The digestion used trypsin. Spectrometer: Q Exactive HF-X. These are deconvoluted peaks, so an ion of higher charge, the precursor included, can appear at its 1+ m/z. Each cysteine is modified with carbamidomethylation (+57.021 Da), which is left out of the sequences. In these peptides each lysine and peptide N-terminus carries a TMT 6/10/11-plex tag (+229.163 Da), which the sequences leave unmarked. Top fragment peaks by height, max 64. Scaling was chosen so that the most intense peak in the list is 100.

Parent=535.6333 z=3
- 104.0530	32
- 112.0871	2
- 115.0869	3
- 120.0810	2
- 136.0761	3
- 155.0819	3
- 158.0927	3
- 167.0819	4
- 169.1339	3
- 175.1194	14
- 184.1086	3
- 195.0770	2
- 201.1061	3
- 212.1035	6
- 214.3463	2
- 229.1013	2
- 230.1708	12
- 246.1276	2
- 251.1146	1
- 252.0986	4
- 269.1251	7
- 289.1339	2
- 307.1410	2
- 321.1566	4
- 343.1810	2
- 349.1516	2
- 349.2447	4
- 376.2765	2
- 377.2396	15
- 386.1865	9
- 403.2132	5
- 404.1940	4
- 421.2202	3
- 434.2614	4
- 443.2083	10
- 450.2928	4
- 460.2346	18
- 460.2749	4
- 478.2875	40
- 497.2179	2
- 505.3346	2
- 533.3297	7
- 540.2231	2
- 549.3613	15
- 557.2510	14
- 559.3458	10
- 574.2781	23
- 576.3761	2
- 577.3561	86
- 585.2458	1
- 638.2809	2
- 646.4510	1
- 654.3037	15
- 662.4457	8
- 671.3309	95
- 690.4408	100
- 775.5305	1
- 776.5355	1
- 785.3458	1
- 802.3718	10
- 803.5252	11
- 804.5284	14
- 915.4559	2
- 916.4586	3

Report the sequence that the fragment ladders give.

The precursor has m/z 535.6333 and charge 3+, which gives a neutral mass of 1603.878 Da.

y series, C-terminal end first, starting from the mass of water plus a proton (19.018):
y1 175.1194: +156.1016 = R
y3 403.2132: +228.0938 = tentatively D + L/I, or E + V, or M + P, or N + N, order unknown
y4 460.2346: +57.0214 = G
y5 574.2781: +114.0435 = N
y6 671.3309: +97.0528 = P
y7 802.3718: +131.0409 = M
y8 915.4559: +113.0841 = L/I
The last y ion falls 689.43 short of MH+, which corresponds to an unresolved gap

The b-ion series, read from the N-terminus, with a start of 1.007 (one proton):
b1 377.2396: +376.2323 = F with the terminal +229.16
b2 478.2875: +101.0479 = T
b3 577.3561: +99.0686 = V
b4 690.4408: +113.0847 = L/I
b5 803.5252: +113.0844 = L/I

These singly charged ions give only part of the sequence: FTVLLMPNG{228.0938}R. Any L could be I.

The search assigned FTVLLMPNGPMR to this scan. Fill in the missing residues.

- PM: calculated 228.093, observed 228.0938
The whole peptide comes to 1603.878 Da, against 1603.878 measured.

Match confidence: 99%
Identified fragments: {"690.4408": "b4", "671.3309": "y6", "577.3561": "b3", "478.2875": "b2", "104.0530": "imm(M)", "574.2781": "y5", "460.2346": "y4", "377.2396": "b1", "654.3037": "y6-NH3", "549.3613": "a3", "557.2510": "y5-NH3", "175.1194": "y1", "230.1708": "intact tag", "803.5252": "b5", "802.3718": "y7", "443.2083": "y4-NH3", "559.3458": "b3-H2O", "386.1865": "y3-NH3", "662.4457": "a4", "269.1251": "internal PNG", "212.1035": "internal PN", "403.2132": "y3", "460.2749": "b2-H2O", "450.2928": "a2", "349.2447": "a1", "155.0819": "internal GP", "158.0927": "y1-NH3", "201.1061": "internal MP-CO", "184.1086": "internal PN-CO", "229.1013": "internal MP", "112.0871": "imm(R-NH3)", "120.0810": "imm(F)", "289.1339": "y2-NH3", "497.2179": "internal PNGPM", "915.4559": "y8", "785.3458": "y7-NH3", "775.5305": "a5"}